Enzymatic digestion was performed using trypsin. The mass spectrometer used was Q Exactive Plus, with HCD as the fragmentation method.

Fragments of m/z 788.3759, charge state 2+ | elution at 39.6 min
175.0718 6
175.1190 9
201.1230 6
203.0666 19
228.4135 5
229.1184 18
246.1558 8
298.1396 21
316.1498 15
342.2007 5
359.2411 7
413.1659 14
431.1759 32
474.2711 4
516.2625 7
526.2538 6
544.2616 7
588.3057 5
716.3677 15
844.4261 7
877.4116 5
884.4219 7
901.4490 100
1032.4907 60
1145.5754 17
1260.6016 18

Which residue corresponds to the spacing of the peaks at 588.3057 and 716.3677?
Difference 128.0620, in line with glutamine (Q) (residue mass 128.0586).

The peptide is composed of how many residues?
Length: 14 residues.

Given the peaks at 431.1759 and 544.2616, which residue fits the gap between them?
For a gap of 113.0857, the match is leucine or isoleucine (L/I), with residue mass 113.0841.

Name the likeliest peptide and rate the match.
{"DSLDLMGQQNDLAR": "99%"}

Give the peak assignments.
175.1190 -> y1, 246.1558 -> y2, 359.2411 -> y3, 474.2711 -> y4, 588.3057 -> y5, 716.3677 -> y6, 844.4261 -> y7, 901.4490 -> y8, 1032.4907 -> y9, 1145.5754 -> y10, 1260.6016 -> y11, 203.0666 -> b2, 316.1498 -> b3, 431.1759 -> b4, 544.2616 -> b5, 884.4219 -> y8-NH3, 298.1396 -> b3-H2O, 413.1659 -> b4-H2O, 526.2538 -> b5-H2O, 175.0718 -> a2, 201.1230 -> int. SL, 229.1184 -> int. LD, 342.2007 -> int. LDL

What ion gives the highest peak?
The peak at m/z 901.4490 is y8: the last 8 residues (GQQNDLAR), charge 1+.

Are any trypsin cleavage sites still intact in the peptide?
No missed sites.

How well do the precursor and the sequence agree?
Calculated m/z: 788.3752; error: +0.9 ppm.

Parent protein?
beta-glucosidase (CCNA_03149, A0A0H3CBJ4), residues 575 to 588.